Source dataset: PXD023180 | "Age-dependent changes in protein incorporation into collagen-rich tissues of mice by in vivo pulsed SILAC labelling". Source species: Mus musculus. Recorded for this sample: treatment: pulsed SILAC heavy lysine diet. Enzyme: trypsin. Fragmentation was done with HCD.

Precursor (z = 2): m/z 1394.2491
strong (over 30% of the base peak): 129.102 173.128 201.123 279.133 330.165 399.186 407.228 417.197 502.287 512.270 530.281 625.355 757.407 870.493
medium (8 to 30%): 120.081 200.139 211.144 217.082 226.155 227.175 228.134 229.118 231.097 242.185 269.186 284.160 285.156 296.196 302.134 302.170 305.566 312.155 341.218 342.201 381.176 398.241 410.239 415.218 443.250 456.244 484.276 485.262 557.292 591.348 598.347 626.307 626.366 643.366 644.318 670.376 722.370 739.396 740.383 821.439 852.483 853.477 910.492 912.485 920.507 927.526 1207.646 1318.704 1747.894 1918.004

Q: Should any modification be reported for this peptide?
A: The answer is no.

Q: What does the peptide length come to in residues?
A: It contains 27 residues.

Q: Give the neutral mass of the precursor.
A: It is 2786.484 Da, since (m/z − 1.00728) × 2 gives that value.

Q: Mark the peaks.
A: 173.128 [a2] | 200.139 [internal IN-28] | 201.123 [b2] | 211.144 [internal PL] | 217.082 [internal TD] | 226.155 [internal KP] | 227.175 [internal II] | 228.134 [internal IN] | 229.118 [internal DI] | 231.097 [internal TE] | 242.185 [internal LK] | 279.133 [y2] | 284.160 [b3-18] | 285.156 [internal NIG] | 302.134 [internal TEA] | 302.170 [b3] | 312.155 [internal ITD-18] | 330.165 [internal ITD] | 341.218 [internal IIN] | 342.201 [internal DII] | 398.241 [internal INIG] | 399.186 [b4-18] | 407.228 [y3] | 415.218 [internal TEAL] | 417.197 [b4] | 443.250 [internal ITDI] | 456.244 [internal DIIN] | 502.287 [a5] | 512.270 [b5-18] | 530.281 [b5] | 591.348 [y5] | 625.355 [b6-18] | 643.366 [b6] | 739.396 [b7-18] | 740.383 [b7-17] | 757.407 [b7] | 821.439 [y7] | 852.483 [b8-18] | 870.493 [b8] | 910.492 [b9-17] | 920.507 [y8] | 1318.704 [y12] | 1747.894 [y17] | 1918.004 [y19]

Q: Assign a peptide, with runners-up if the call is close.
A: {"SITDIINIGIGGSDLGPLMVTEALKPY": 0.99}

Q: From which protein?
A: Glucose-6-phosphate isomerase (Gpi, P06745), residues 148 to 174; it is shared, with other genes numbering 1.

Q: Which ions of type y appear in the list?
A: y2, y3, y5, y7, y8, y12, y17 and y19.

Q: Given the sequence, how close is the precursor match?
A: The calculated value is m/z 1394.2461, and the resulting error is +2.2 ppm.